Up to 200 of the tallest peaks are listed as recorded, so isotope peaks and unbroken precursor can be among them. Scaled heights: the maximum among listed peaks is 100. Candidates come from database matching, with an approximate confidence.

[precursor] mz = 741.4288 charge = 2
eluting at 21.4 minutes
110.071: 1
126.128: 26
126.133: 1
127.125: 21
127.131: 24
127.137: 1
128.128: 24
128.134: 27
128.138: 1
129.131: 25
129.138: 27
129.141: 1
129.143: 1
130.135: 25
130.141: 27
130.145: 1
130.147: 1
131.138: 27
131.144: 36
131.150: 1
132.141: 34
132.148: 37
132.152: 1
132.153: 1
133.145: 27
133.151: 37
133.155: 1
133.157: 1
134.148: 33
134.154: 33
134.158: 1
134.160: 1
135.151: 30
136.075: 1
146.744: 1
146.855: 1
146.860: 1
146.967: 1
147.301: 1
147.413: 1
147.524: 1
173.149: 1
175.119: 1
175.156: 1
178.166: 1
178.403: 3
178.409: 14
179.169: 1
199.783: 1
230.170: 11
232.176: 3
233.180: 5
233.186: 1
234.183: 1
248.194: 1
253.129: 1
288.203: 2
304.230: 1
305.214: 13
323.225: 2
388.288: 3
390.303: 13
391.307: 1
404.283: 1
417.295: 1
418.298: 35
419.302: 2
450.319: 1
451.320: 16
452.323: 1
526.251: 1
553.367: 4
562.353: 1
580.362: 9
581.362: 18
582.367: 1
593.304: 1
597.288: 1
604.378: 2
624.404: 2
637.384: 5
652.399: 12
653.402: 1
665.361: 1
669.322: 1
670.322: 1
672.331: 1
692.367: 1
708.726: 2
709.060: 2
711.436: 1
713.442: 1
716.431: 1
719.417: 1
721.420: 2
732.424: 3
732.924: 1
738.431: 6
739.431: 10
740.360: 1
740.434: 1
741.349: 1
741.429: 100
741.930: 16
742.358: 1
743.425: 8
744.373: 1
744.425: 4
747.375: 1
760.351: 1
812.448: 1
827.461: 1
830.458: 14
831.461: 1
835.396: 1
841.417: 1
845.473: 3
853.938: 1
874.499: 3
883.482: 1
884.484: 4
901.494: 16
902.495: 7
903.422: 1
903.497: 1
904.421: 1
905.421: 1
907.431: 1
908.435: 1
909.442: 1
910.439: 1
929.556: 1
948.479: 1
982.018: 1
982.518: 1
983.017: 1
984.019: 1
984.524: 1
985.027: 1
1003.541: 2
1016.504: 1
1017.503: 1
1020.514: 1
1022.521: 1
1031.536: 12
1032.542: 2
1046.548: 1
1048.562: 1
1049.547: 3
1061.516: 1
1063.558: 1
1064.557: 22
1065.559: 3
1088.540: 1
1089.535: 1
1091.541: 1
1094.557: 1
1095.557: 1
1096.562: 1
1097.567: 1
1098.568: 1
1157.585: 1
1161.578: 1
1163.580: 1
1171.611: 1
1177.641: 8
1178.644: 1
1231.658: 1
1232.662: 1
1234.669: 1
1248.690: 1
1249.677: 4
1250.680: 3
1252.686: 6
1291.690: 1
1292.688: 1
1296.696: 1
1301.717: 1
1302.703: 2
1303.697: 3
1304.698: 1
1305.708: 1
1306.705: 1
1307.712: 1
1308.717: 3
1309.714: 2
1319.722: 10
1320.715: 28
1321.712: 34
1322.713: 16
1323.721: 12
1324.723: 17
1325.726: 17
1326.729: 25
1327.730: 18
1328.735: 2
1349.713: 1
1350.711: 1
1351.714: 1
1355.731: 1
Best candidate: (tmtpro)-LYASYEK(tmtpro)
Est. probability: 0.99
Alternative assignments: none
Precursor mass error: +0.5 ppm
Intensity explained: 72%
Bond coverage: 6 of 6
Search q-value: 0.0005
Source protein: Ribonucleoside-diphosphate reductase large subunit (RRM1, P23921)
Residues: 370-376
Neutral mass: 1480.843 Da
Matched peaks: {"451.320": "y1", "580.362": "y2", "743.425": "y3", "830.458": "y4", "901.494": "y5", "1064.557": "y6", "418.298": "b1", "581.362": "b2", "652.399": "b3", "739.431": "b4", "1031.536": "b6", "562.353": "y2-18", "812.448": "y4-18", "883.482": "y5-18", "1046.548": "y6-18", "721.420": "b4-18", "884.484": "b5-18", "390.303": "a1", "553.367": "a2", "624.404": "a3", "711.436": "a4", "1003.541": "a6", "732.424": "precursor-18^2", "741.429": "precursor^2", "136.075": "immonium Y", "305.214": "intact tag", "126.128": "reporter ion", "126.133": "reporter ion", "127.125": "reporter ion", "127.131": "reporter ion", "127.137": "reporter ion", "128.128": "reporter ion", "128.134": "reporter ion", "128.138": "reporter ion", "129.131": "reporter ion", "129.138": "reporter ion", "129.141": "reporter ion", "129.143": "reporter ion", "130.135": "reporter ion", "130.141": "reporter ion", "130.145": "reporter ion", "130.147": "reporter ion", "131.138": "reporter ion", "131.144": "reporter ion", "131.150": "reporter ion", "132.141": "reporter ion", "132.148": "reporter ion", "132.152": "reporter ion", "132.153": "reporter ion", "133.145": "reporter ion", "133.151": "reporter ion", "133.155": "reporter ion", "133.157": "reporter ion", "134.148": "reporter ion", "134.154": "reporter ion", "134.158": "reporter ion", "134.160": "reporter ion", "135.151": "reporter ion", "391.307": "a1 M+1", "419.302": "b1 M+1", "452.323": "y1 M+1", "582.367": "b2 M+1", "653.402": "b3 M+1", "732.924": "precursor-18^2 M+1", "740.434": "b4 M+1", "741.930": "precursor^2 M+1", "744.425": "y3 M+1", "831.461": "y4 M+1", "902.495": "y5 M+1", "903.497": "y5 M+2", "1032.542": "b6 M+1", "1065.559": "y6 M+1"}

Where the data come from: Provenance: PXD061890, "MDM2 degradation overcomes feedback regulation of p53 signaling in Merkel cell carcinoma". Species: Homo sapiens. Cleavage enzyme: trypsin. Instrument used: Orbitrap Fusion Lumos. Fragmentation used: HCD.